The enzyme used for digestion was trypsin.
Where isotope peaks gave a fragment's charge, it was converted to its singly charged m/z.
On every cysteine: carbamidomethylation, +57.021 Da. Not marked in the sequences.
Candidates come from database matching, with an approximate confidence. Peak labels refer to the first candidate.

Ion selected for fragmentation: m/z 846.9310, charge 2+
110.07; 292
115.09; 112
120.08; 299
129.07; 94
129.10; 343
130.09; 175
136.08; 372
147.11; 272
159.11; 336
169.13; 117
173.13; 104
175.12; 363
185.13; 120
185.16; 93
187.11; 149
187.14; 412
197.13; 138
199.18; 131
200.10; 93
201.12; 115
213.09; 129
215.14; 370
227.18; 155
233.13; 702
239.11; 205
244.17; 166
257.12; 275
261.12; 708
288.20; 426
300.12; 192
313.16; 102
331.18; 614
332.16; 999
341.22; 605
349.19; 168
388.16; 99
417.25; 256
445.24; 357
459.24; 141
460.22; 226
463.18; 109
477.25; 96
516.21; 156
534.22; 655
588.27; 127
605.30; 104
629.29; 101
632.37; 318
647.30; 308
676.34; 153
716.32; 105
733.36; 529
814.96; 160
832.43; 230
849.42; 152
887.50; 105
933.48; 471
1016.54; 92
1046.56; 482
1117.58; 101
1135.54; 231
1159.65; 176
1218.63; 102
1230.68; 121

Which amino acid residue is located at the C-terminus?
K, that is, lysine.

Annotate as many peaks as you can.
y1-H2O 129.10; y1-NH3 130.09; Imm-Y 136.08; y1 147.11; internal GAQ 257.12; b3 300.12; y2-H2O 331.18; y2-NH3 332.16; y2 349.19; internal PYAI 445.24; y3-H2O 459.24; y3-NH3 460.22; b4 463.18; y3 477.25; b5-H2O 516.21; b5 534.22; y4-NH3 588.27; y4 605.30; b6-H2O 629.29; b6 647.30; y5 676.34; y6 733.36; y7 832.43; y8 933.48; y9 1046.56; y10 1159.65; y11 1230.68

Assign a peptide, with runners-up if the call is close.
1) SDPYAIITVGAQQW(+15.99)K (90%)

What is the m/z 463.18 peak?
The peak at m/z 463.18 belongs to b4, i.e. the first 4 residues (SDPY), charge 1+.

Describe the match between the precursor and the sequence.
theoretical_mz=846.9332; error=-2.6 ppm.

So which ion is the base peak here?
The peak at m/z 332.16 is assigned to y2-NH3, which represents the last 2 residues (WK), charge 1+ after loss of ammonia.